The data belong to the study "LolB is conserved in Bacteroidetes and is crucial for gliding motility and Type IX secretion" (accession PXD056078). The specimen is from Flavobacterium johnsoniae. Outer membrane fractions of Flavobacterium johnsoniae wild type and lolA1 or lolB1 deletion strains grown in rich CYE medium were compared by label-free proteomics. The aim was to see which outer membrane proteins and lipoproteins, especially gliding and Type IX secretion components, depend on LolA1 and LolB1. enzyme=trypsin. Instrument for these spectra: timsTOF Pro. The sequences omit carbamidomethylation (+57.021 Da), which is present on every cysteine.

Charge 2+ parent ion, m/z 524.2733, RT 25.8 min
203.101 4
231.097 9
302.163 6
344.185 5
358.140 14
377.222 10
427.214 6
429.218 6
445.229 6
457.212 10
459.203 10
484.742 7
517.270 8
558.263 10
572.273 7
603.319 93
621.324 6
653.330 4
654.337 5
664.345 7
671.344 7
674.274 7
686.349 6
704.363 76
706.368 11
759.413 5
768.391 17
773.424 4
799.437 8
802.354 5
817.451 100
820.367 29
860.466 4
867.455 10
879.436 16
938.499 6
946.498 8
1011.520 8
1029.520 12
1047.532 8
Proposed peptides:
1. TEITPEMVK	firm, 99%
Chemical formula: C45H78N10O16S
Precursor error: +0.2 ppm
Matched intensity: 61%
Precursor neutral mass: 1046.532 Da
Order taken from the database: P5-E6, V8-K9
Peak labels:
817.451 y7
603.319 y5
704.363 y6
457.212 int. PEMV
377.222 y3
231.097 b2
946.498 y8
799.437 y7-H2O
686.349 y6-H2O
427.214 b4-H2O
445.229 b4
302.163 y5²⁺
344.185 b3
802.354 b7
203.101 a2